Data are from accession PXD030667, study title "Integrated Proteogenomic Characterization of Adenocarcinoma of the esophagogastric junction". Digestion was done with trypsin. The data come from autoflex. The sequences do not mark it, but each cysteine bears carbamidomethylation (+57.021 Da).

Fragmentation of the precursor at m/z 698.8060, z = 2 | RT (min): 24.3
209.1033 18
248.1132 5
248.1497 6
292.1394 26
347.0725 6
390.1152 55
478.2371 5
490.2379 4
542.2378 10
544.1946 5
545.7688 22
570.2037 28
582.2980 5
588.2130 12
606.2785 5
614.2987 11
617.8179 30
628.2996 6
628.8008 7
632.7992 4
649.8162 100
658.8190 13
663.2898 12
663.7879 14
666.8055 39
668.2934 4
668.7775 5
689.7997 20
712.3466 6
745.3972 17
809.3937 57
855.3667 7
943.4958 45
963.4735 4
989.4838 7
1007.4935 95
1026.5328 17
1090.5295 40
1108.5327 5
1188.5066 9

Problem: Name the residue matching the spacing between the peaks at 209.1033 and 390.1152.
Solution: The distance between the peaks is 181.0119, which fits the residue mass of threonine (T) with phosphorylation, 181.0140.

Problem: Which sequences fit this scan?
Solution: AHT[Phospho]PTPGIYM[Oxidation]GR
Conf.: 99%
Lower-ranked matches: -

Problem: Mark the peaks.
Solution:
y4 542.24
y6 712.35
y7 809.39
y9 1007.49
y10 1188.51
y11 2+ 663.29
b2 209.10
b3 390.12
b5 588.21
b8 855.37
y4-CH4SO 478.24
y7-CH4SO 745.40
y9-CH4SO 943.50
y9-H2O 989.48
y10-H3PO4 1090.53
y10-H3PO4 2+ 545.77
y11-H3PO4 2+ 614.30
b3-H3PO4 292.14
b5-H3PO4 490.24
b5-H2O 570.20
p-H3PO4 2+ 649.82
p-CH4SO 2+ 666.81
p-H2O 2+ 689.80
y11 2+ isotope 663.79